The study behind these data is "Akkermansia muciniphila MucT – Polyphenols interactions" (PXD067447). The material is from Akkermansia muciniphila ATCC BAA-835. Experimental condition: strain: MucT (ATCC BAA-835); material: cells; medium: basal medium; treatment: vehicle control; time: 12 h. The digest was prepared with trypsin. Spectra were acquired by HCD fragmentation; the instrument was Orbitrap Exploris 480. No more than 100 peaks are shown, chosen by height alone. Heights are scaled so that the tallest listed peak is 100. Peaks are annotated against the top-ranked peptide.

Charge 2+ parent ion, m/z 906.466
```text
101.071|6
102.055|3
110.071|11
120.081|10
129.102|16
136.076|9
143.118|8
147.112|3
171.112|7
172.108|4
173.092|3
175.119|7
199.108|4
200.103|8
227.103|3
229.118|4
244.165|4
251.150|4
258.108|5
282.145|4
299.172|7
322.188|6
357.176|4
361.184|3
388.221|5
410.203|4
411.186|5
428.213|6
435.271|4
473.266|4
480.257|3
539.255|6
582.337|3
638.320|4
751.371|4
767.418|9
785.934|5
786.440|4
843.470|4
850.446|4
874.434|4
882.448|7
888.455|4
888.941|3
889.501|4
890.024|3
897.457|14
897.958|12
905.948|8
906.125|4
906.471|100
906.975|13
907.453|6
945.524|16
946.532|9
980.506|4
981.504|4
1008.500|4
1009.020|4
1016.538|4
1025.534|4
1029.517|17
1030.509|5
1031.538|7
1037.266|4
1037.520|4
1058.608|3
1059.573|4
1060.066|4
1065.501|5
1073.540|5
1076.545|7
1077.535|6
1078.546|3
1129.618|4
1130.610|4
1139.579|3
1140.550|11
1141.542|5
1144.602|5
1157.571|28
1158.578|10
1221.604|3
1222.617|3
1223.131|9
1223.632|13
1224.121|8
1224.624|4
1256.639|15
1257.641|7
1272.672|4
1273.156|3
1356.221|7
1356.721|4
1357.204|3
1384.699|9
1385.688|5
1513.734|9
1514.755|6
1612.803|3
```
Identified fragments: 101.071 a(1) | 102.055 imm. E | 120.081 imm. F | 143.118 int(AV-CO) | 171.112 int(AV) | 172.108 a(2) | 175.119 y(1) | 200.103 b(2) | 229.118 int(VE) | 258.108 int(EQ) | 282.145 b(3)-NH3 | 299.172 b(3) | 322.188 y(2) | 357.176 int(VEQ) | 410.203 b(4)-H2O | 411.186 b(4)-NH3 | 428.213 b(4) | 435.271 y(3) | 582.337 y(4) | 638.320 b(6)-NH3 | 767.418 y(6) | 882.448 y(7) | 897.457 precursor-H2O++ | 897.958 precursor-H2O++ M+1 | 1029.517 y(8) | 1139.579 y(9)-H2O | 1140.550 y(9)-NH3 | 1157.571 y(9) | 1158.578 y(9) M+1 | 1256.639 y(10) | 1257.641 y(10) M+1 | 1384.699 y(11) | 1513.734 y(12) | 1612.803 y(13)
Possible sequences:
#1 QAVEQVQFDNAFIFR	probable, 90%
Calculated mass: 1810.9002 Da
Explained intensity: 37%
Backbone bonds with an ion: 12 of 14
Organism: Akkermansia muciniphila
Measured neutral mass: 1810.917 Da